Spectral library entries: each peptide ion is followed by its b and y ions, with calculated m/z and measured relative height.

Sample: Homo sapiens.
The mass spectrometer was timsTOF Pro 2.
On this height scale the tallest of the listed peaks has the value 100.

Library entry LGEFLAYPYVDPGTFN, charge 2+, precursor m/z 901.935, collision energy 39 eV
<pre>
447.22 -- 58 <b(4)>
535.25 -- 100 <y(5)>
560.31 -- 30 <b(5)>
631.34 -- 32 <b(6)>
650.28 -- 52 <y(6)>
794.41 -- 53 <b(7)>
891.46 -- 38 <b(8)>
1009.46 -- 50 <y(9)>
1054.52 -- 40 <b(9)>
1153.59 -- 29 <b(10)>
1172.53 -- 41 <y(10)>
1268.62 -- 41 <b(11)>
1523.74 -- 21 <b(14)>
</pre>

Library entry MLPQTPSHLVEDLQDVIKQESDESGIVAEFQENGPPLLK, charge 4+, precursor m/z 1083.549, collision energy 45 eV
<pre>
567.39 -- 50 <y(5)>
624.41 -- 52 <y(6)>
738.45 -- 44 <y(7)>
867.49 -- 66 <y(8)>
892.43 -- 60 <b(8)>
902.45 -- 100 <b(16)^2>
995.55 -- 49 <y(9)>
1005.52 -- 7 <b(9)>
1087.07 -- 73 <b(19)^2>
1142.62 -- 40 <y(10)>
1208.11 -- 10 <y(22)^2>
1389.17 -- 72 <b(25)^2>
1495.24 -- 69 <b(27)^2>
1530.76 -- 49 <b(28)^2>
</pre>

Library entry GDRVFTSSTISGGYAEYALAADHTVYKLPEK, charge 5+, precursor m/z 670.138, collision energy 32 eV
<pre>
373.21 -- 78 <y(3)>
476.23 -- 73 <b(9)^2>
486.29 -- 34 <y(4)>
557.82 -- 72 <y(9)^2>
575.29 -- 63 <b(5)>
576.29 -- 64 <b(11)^2>
614.39 -- 18 <y(5)>
615.33 -- 61 <y(10)^2>
676.34 -- 50 <b(6)>
686.37 -- 92 <y(12)^2>
742.91 -- 54 <y(13)^2>
763.37 -- 40 <b(7)>
777.45 -- 61 <y(6)>
778.43 -- 44 <y(14)^2>
850.41 -- 47 <b(8)>
859.96 -- 62 <y(15)^2>
876.52 -- 14 <y(7)>
924.48 -- 35 <y(16)^2>
931.93 -- 49 <b(18)^2>
951.45 -- 43 <b(9)>
960.00 -- 82 <y(17)^2>
977.57 -- 43 <y(8)>
1041.53 -- 100 <y(18)^2>
1064.54 -- 86 <b(10)>
1098.55 -- 44 <y(20)^2>
1114.63 -- 44 <y(9)>
1142.07 -- 79 <y(21)^2>
1208.59 -- 39 <b(12)>
1229.65 -- 22 <y(10)>
1265.61 -- 39 <b(13)>
</pre>